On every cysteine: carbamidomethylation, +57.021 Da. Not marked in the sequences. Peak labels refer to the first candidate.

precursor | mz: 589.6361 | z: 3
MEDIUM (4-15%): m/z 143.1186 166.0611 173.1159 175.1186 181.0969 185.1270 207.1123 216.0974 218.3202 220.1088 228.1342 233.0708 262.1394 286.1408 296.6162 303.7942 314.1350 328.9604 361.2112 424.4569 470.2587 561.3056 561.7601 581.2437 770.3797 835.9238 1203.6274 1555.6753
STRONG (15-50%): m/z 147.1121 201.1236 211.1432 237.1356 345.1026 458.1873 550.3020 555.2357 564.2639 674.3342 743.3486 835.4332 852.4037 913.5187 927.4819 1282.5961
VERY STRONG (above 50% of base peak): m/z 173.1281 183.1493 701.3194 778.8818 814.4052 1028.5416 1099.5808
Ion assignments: 183.1493 (a(2)), 701.3194 (y(6)), 1099.5808 (y(10)), 1028.5416 (y(9)), 814.4052 (y(7)), 778.8818 (y(14)++), 345.1026 (int. N[Deamidated]DN), 458.1873 (int. LN[Deamidated]DN), 211.1432 (b(2)), 927.4819 (y(8)), 564.2639 (y(5)), 147.1121 (y(1)), 835.4332 (y(15)++), 555.2357 (b(5)), 1203.6274 (b(11)), 185.1270 (int. IA), 770.3797 (y(14)-NH3++), 262.1394 (y(2)), 228.1342 (int. NI), 216.0974 (int. QS)
Proposed sequence: PLN[Deamidated]DNIATLLHQSSDK
Conf.: low, 50%
Lower-ranked matches: PLNDN[Deamidated]IATLLHQSSDK [low, 45%]
Localization is not certain.
Protein match: Myosin-9 (MYH9, P35579)

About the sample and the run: This sample is of Homo sapiens origin. Conditions of this sample: strain: U2OS; material: whole cell lysate; method: SILAC (light vs heavy arginine), Q Exactive Top10 DDA. Fragmentation method: HCD.